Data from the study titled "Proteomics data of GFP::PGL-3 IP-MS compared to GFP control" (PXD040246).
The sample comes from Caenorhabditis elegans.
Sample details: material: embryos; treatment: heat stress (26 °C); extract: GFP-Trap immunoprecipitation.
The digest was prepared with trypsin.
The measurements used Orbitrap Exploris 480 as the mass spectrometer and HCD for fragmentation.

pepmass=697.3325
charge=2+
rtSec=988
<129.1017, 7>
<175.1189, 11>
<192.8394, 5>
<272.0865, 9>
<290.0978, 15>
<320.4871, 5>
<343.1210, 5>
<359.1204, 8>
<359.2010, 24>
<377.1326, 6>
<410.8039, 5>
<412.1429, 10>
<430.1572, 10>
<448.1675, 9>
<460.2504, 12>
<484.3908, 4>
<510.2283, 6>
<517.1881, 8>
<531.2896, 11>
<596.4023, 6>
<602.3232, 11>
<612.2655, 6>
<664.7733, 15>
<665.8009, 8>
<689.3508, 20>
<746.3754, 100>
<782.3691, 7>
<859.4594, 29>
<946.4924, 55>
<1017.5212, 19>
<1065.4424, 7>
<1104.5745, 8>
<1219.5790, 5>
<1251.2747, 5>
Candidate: SSDSASLGSAATPSR
ID confidence: firm
Modifications: none
Chemical formula: C54H92N18O25
Matched intensity: 79%
Bond coverage: 12 of 14
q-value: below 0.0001
Protein: Maternal embryonic leucine zipper kinase (pig-1, U4PR86)
Protein's organism: Caenorhabditis elegans
Precursor neutral mass: 1392.650 Da
Order taken from the database: P13-S14
Explained peaks:
175.1189: y1
272.0865: b3-H2O
290.0978: b3
359.1204: b4-H2O
359.2010: y3
377.1326: b4
430.1572: b5-H2O
448.1675: b5
460.2504: y4
517.1881: b6-H2O
531.2896: y5
602.3232: y6
689.3508: y7
746.3754: y8
859.4594: y9
946.4924: y10
1017.5212: y11
1104.5745: y12
1219.5790: y13